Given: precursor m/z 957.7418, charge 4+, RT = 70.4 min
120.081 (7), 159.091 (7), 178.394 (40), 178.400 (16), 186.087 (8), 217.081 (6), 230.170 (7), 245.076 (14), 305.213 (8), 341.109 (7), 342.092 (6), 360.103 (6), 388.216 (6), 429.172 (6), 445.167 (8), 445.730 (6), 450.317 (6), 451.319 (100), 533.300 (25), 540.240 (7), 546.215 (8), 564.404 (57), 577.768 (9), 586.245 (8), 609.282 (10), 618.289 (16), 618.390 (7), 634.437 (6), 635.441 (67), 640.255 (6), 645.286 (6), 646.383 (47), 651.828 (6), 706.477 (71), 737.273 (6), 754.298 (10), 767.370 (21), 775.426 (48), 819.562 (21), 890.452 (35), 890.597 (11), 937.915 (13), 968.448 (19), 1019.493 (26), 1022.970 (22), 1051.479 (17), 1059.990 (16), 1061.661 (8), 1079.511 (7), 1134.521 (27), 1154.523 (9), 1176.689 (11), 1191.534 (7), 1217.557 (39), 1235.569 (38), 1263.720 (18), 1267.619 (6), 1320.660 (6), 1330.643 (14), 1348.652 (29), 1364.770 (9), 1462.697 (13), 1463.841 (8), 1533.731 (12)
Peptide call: [+304.2071]-GGNIEDEDTINANEDNLFVVTSN[+0.9840]GNALAAIK[+304.2071]
Conf.: 0.98
Other contenders: n/a
PTMs: a TMTpro tag on the N-terminus, deamidation on N23 and a TMTpro tag on K31 | Explained intensity: 71% | Bonds covered: 21 of 30 | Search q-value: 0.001 | Order not fixed by the main ion series: G1-N3, N13-V19, G24-N25
Fragment matches: 120.081 -> imm. F | 186.087 -> int NA | 217.081 -> int DT | 245.076 -> int ED | 305.213 -> cleaved tag | 342.092 -> int DED-H2O | 360.103 -> int DED | 429.172 -> int NANE | 451.319 -> y1 | 533.300 -> b3 | 564.404 -> y2 | 618.390 -> a4 | 635.441 -> y3 | 646.383 -> b4 | 706.477 -> y4 | 775.426 -> b5 | 819.562 -> y5 | 890.452 -> b6 | 890.597 -> y6 | 1019.493 -> b7 | 1061.661 -> y8 | 1134.521 -> b8 | 1176.689 -> y9 | 1217.557 -> b9-H2O | 1235.569 -> b9 | 1263.720 -> y10 | 1320.660 -> a10 | 1330.643 -> b10-H2O | 1348.652 -> b10 | 1364.770 -> y11 | 1462.697 -> b11 | 1463.841 -> y12 | 1533.731 -> b12

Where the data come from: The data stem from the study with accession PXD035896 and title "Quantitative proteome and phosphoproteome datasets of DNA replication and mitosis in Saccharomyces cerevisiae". Taxon: Saccharomyces cerevisiae. The sample: strain: W303; material: cells; genotype: wild type; medium: YEPD (yeast extract, peptone, glucose); method: TMT isobaric labelling. The protein sample was treated with trypsin for digestion. Fragmented by HCD.